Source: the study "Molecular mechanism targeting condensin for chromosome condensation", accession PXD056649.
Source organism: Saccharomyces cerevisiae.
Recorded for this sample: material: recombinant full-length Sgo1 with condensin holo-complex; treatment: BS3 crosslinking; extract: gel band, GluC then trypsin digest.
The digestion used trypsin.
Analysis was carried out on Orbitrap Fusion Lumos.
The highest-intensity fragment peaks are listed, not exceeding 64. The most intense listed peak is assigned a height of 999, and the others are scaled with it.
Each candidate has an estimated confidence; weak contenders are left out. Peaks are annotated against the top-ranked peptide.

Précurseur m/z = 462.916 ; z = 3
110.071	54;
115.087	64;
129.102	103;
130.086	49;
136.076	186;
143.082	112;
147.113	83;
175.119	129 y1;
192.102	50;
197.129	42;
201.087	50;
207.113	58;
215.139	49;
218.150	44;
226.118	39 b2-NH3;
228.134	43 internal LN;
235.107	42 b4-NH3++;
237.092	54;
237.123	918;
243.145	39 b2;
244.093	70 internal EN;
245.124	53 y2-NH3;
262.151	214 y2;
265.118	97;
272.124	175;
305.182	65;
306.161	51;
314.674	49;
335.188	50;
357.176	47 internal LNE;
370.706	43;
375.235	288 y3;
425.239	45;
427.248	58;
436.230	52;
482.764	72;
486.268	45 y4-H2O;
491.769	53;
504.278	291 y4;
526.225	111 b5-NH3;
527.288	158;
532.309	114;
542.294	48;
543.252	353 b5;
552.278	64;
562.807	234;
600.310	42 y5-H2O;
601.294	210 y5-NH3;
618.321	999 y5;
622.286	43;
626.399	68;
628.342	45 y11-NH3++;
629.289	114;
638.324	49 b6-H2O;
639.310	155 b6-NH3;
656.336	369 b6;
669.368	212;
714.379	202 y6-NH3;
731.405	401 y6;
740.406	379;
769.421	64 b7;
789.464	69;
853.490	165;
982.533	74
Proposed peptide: NKENGLLNEISR
P(correct): 0.99
Chemical formula: C57H99N19O21 | Share of listed intensity explained: 49% | Bond coverage: 8 of 11 | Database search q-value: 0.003 | From protein: Structural maintenance of chromosomes protein 2 (SMC2, P38989) | Protein's organism: Saccharomyces cerevisiae | Observed mass: 1385.726 Da | Order taken from the database: N1-K2, E3-G5